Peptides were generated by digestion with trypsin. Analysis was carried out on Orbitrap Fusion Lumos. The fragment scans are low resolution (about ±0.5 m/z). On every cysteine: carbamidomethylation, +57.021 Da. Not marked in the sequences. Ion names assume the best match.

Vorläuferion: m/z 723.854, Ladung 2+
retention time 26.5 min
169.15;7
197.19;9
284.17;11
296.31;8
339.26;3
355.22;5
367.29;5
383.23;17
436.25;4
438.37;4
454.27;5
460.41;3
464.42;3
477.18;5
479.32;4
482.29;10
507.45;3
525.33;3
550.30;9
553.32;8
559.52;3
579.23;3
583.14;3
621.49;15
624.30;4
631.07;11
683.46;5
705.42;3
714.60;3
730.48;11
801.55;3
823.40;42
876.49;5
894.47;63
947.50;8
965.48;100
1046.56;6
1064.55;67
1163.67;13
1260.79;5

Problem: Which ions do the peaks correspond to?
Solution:
| m/z | ion |
|---|---|
| 169.15 | b2-H2O |
| 284.17 | b3 |
| 355.22 | a4 |
| 383.23 | b4 |
| 454.27 | a5 |
| 464.42 | b5-H2O |
| 479.32 | y4 |
| 482.29 | b5 |
| 525.33 | a6 |
| 550.30 | y5 |
| 553.32 | b6 |
| 621.49 | y6 |
| 624.30 | b7 |
| 631.07 | y13(2+) |
| 705.42 | y7-NH3 |
| 823.40 | y8 |
| 876.49 | y9-H2O |
| 894.47 | y9 |
| 947.50 | y10-H2O |
| 965.48 | y10 |
| 1046.56 | y11-H2O |
| 1064.55 | y11 |
| 1163.67 | y12 |
| 1260.79 | y13 |

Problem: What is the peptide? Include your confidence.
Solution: DAPVVAATTAACGSR
Certainty: firm